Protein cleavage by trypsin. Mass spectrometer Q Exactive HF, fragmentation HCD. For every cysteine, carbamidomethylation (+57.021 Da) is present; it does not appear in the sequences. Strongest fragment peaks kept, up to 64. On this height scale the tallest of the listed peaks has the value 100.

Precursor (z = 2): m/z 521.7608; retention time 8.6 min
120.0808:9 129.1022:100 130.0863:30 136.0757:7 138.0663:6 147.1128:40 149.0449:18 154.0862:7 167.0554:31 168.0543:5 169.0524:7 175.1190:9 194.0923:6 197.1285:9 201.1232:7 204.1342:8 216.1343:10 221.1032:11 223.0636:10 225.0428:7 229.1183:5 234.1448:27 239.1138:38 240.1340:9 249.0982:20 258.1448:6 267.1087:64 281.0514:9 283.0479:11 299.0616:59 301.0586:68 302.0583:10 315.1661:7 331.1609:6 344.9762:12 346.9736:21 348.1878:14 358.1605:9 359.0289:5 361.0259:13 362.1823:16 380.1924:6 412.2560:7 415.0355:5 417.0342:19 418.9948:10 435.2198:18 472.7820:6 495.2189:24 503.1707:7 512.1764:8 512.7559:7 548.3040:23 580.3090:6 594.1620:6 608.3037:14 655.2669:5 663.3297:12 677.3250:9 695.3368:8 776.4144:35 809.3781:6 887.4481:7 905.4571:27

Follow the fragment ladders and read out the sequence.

The precursor, m/z 521.7608 with charge state 2+, has neutral mass 1041.507 Da.

y series from the C-terminal end, starting value H2O + H+ (19.018):
y1 147.1128: +128.0950 = K
y2 234.1448: +87.0320 = S
y3 348.1878: +114.0430 = N
y4 435.2198: +87.0320 = S
y5 548.3040: +113.0842 = L/I
y6 663.3297: +115.0257 = D
y7 776.4144: +113.0847 = L/I
y8 905.4571: +129.0427 = E
Gap from the last y ion to MH+: 137.06 = H

b ladder, read from the N-terminal end, beginning with a proton (1.007):
b2 267.1087: +266.1014 = possibly E + H
b3 380.1924: +113.0837 = L/I
b4 495.2189: +115.0265 = D
b5 608.3037: +113.0848 = L/I
b6 695.3368: +87.0331 = S
b7 809.3781: +114.0413 = N
From the end of the b ladder to the whole peptide (MH+, less water): 215.13 = possibly K + S

The spectrum is assigned to HELDLSNSK, calculated mass 1041.509 Da. Caveat: nothing in these steps tells L from I.

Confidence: 99%
Matched peaks:
129.10: y1-18
267.11: b2
147.11: y1
239.11: a2
776.41: y7
130.09: y1-17
234.14: y2
905.46: y8
495.22: b4
548.30: y5
249.10: b2-18
435.22: y4
362.18: b3-18
608.30: b5
348.19: y3
663.33: y6
216.13: y2-18
677.33: b6-18
358.16: int(ELD)
695.34: b6
201.12: int(LS)
887.45: y8-18
315.17: int(LSN)
512.76: precursor-18^2+
331.16: y3-17
380.19: b3
580.31: a5
809.38: b7
229.12: int(LD)